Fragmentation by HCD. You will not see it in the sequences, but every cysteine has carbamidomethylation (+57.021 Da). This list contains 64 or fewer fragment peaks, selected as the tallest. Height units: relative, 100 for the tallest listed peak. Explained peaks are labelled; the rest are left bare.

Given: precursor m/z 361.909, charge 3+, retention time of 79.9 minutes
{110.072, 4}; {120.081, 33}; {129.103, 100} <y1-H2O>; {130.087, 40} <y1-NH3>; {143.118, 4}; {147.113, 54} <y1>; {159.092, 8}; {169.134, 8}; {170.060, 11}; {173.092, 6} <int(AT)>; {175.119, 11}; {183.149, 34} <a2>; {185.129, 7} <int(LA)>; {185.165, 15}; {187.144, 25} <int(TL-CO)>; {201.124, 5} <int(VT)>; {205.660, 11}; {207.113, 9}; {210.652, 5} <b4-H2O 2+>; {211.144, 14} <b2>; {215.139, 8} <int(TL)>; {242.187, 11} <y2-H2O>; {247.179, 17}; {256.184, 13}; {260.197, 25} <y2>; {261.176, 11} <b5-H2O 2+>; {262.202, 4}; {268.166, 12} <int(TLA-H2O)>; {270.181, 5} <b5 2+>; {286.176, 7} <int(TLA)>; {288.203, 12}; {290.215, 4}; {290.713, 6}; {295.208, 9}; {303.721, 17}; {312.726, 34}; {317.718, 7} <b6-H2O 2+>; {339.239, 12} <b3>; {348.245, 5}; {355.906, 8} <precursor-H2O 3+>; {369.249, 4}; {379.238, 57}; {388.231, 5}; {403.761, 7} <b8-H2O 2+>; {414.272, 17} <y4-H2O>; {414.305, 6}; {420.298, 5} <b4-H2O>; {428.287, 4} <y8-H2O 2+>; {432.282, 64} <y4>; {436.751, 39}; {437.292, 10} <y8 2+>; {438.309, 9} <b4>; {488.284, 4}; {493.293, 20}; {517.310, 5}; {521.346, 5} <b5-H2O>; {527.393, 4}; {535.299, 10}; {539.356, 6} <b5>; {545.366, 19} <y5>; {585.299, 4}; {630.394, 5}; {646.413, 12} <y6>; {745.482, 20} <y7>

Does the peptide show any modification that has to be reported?
No modifications to list.

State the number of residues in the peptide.
10 residues long.

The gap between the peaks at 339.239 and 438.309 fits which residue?
For a gap of 99.070, the match is valine (V), with residue mass 99.068.

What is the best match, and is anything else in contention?
PIKVTLATLK (very high)

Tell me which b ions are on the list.
b2, b3, b4 and b5.

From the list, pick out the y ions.
y1, y2, y4, y5, y6, y7 and y8.

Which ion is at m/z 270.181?
Assignment for m/z 270.181: b5 2+, i.e. the first 5 residues (PIKVT), charge 2+.